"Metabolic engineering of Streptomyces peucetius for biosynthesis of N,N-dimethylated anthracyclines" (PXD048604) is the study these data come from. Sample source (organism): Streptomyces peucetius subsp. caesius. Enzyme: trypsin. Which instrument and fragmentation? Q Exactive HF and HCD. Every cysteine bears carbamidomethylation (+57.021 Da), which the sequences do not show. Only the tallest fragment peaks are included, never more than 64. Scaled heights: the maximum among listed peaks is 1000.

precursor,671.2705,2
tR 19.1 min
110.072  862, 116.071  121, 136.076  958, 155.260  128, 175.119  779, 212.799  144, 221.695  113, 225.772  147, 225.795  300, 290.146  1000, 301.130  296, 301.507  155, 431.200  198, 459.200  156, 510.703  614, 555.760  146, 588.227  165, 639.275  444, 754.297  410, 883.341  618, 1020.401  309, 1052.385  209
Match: SAYHEDAYDDR
Match confidence: 99%
PTMs: none
Chemical formula: C56H76N16O23
Intensity explained: 83%
Cleavages seen: 6 of 10
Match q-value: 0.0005
Neutral mass: 1340.526 Da
Order not fixed by the main ion series: S1-Y3, A7-D9
Assigned peaks:
110.072  862 immonium H, 116.071  121 ?, 136.076  958 immonium Y, 155.260  128 ?, 175.119  779 y1, 212.799  144 ?, 221.695  113 ?, 225.772  147 ?, 225.795  300 ?, 290.146  1000 y2, 301.130  296 int(YH), 301.507  155 ?, 431.200  198 a4, 459.200  156 b4, 510.703  614 y8 2+, 555.760  146 ?, 588.227  165 ?, 639.275  444 y5, 754.297  410 y6, 883.341  618 y7, 1020.401  309 y8, 1052.385  209 b9